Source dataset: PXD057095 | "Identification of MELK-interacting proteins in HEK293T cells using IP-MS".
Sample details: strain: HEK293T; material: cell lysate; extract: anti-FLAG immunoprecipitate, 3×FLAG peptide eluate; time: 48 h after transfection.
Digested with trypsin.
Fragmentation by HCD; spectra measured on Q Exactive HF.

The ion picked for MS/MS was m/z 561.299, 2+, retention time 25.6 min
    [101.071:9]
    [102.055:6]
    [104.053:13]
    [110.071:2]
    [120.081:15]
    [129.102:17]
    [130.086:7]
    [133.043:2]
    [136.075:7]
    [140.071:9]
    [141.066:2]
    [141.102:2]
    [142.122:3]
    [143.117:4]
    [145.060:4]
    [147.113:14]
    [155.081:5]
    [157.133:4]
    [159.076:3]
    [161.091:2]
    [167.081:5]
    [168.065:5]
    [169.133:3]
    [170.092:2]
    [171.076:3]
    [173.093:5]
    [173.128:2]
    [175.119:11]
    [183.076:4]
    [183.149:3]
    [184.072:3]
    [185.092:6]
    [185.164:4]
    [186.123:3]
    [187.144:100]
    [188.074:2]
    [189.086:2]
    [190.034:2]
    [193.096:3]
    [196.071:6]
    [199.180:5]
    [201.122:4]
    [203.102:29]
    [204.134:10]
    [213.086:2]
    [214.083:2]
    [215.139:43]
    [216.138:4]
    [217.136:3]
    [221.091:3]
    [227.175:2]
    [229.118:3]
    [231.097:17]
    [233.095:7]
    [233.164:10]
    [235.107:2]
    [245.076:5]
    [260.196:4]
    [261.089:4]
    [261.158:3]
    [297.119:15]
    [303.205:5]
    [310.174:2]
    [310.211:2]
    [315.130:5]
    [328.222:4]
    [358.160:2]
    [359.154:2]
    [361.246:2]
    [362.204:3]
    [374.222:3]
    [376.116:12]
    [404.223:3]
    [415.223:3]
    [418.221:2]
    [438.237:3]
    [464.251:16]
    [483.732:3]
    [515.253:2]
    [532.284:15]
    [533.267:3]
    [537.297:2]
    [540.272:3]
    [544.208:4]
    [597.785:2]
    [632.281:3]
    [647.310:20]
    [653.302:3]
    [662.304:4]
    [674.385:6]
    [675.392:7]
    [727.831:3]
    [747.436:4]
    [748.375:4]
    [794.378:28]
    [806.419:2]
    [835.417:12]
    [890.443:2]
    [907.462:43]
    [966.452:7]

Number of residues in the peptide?
9 amino acid residues.

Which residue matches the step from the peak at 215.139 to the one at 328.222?
Gap: 113.083 | Match: leucine or isoleucine (L/I) | Residue mass: 113.084

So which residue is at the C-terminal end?
Arginine (R)

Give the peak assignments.
175.119 (y1+), 404.223 (y3+), 532.284 (y4+), 647.310 (y5+), 794.378 (y6+), 907.462 (y7+), 215.139 (b2+), 328.222 (b3+), 515.253 (y4-NH3+), 890.443 (y7-NH3+), 310.211 (b3-H2O+), 187.144 (a2+), 101.071 (Q immonium), 120.081 (F immonium)

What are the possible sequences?
TILFDQTQR (99%)

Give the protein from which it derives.
Arf-GAP with coiled-coil, ANK repeat and PH domain-containing protein 2 (ACAP2, Q15057), residues 95 to 103.

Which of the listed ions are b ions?
b2 and b3.